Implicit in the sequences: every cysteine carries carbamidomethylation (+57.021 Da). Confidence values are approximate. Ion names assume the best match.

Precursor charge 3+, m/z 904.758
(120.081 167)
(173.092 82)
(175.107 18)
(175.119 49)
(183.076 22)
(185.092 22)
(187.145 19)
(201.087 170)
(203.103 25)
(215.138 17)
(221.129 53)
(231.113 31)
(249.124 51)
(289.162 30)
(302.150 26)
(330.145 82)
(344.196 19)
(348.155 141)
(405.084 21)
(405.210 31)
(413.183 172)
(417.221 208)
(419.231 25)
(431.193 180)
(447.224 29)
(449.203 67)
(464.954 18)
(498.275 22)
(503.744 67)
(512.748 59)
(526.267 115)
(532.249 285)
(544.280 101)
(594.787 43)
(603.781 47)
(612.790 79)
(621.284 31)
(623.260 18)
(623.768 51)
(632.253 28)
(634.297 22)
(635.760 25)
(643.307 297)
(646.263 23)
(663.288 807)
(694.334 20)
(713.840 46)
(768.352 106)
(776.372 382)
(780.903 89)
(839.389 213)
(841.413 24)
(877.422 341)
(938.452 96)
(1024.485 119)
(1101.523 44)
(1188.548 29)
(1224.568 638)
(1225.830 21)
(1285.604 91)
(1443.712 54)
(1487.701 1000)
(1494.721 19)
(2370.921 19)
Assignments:
  175.119 y1
  289.162 y2
  417.221 y3
  532.249 y4
  663.288 y5
  776.372 y6
  877.422 y7
  1024.485 y8
  512.748 y8++
  646.263 y5-NH3
  503.744 y8-H2O++
  603.781 y10-NH3++
  120.081 immonium F
Candidate peptides: {"[Acetyl]-NLCLTGSSNSPASASQAFTIMDQNR": "fairly high"}
Mods: acetylation on the N-terminus
Intensity explained: 36%
Source protein: Myosin regulatory light chain 10 (MYL10, Q9BUA6)
Position in protein: 76-100
Organism: Homo sapiens
Precursor neutral mass: 2711.252 Da

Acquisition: In terms of species, the sample is from Homo sapiens. Peptides were fragmented with HCD.